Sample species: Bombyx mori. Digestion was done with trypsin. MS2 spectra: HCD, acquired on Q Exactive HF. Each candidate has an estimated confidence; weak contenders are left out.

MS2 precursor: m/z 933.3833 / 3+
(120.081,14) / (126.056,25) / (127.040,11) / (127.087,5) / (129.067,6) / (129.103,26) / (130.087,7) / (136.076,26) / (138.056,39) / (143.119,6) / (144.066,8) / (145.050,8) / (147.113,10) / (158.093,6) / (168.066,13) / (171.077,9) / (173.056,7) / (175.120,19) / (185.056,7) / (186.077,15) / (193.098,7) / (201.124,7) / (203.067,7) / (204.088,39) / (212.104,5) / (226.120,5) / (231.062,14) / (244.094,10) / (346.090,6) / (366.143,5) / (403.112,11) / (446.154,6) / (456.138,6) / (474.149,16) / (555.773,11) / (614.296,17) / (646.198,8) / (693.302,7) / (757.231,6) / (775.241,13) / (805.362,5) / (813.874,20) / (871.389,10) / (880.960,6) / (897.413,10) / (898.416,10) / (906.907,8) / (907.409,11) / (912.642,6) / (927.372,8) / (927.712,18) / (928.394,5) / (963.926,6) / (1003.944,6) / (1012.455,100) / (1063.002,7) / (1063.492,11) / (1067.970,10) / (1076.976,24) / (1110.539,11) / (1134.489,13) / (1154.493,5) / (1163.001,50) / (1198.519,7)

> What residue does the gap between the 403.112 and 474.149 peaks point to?
gap=71.037; residue=alanine (A); residue mass=71.037

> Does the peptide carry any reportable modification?
Yes, carbamidomethylation on C15.

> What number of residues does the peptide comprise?
25 amino acid residues.

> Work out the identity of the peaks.
120.081: immonium F, 129.067: internal GA, 136.076: immonium Y, 158.093: y(1)-NH3+, 173.056: internal DG, 175.120: y(1)+, 203.067: a(2)+, 212.104: internal PN, 231.062: b(2)+, 244.094: internal DQ, 346.090: b(3)+, 403.112: b(4)+, 446.154: a(5)+, 456.138: b(5)-H2O+, 474.149: b(5)+, 555.773: y(9)++, 614.296: y(4)+, 646.198: b(7)+, 693.302: y(11)++, 757.231: b(8)-H2O+, 775.241: b(8)+, 805.362: y(13)-NH3++, 813.874: y(13)++, 871.389: y(14)++, 897.413: y(7)+, 898.416: y(7)+ isotope, 906.907: y(15)++, 907.409: y(15)++ isotope, 927.372: precursor-H2O+++, 927.712: precursor-NH3+++, 963.926: y(16)++, 1003.944: y(17)-NH3++, 1012.455: y(17)++, 1067.970: y(18)-H2O++, 1076.976: y(18)++, 1110.539: y(9)+, 1134.489: y(19)++, 1154.493: y(20)-NH3++, 1163.001: y(20)++, 1198.519: y(21)++

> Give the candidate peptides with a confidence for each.
DDDGAGDEPNADQLC(cam)DGRPADEYFR (confidence 99%)